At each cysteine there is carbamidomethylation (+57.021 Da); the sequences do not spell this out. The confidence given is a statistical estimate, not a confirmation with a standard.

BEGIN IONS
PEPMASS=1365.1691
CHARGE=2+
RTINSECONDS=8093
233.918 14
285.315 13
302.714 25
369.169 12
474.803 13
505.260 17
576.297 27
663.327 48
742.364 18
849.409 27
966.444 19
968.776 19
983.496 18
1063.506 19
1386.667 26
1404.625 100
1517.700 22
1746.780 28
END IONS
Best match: LPSTTQNQLGTALPDEDVWSATEQK
Assignment confidence: 90%
Formula: C117H185N31O44
Calculated mass: 2728.3192 Da
Matched intensity: 60%
Bond coverage: 8 of 24
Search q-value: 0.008
Protein match: DnaJ homolog subfamily C member 2 (dnj-11, Q94216)
Protein's organism: Caenorhabditis elegans
Order taken from the database: L1-N7, Q8-A12, P14-E16, D17-V18, T22-K25
Ion assignments: 505.260 = y4, 576.297 = y5, 663.327 = y6, 742.364 = b7, 849.409 = y7, 1063.506 = y9, 1404.625 = y12, 1517.700 = y13

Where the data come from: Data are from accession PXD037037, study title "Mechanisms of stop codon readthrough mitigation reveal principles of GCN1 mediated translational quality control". Organisms in this study: Caenorhabditis elegans and Homo sapiens. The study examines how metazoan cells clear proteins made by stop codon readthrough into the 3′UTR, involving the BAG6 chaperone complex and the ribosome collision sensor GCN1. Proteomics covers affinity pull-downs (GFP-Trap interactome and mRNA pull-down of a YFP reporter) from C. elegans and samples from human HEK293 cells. The peptides come from proteins digested with trypsin. Setup: Q Exactive HF, HCD.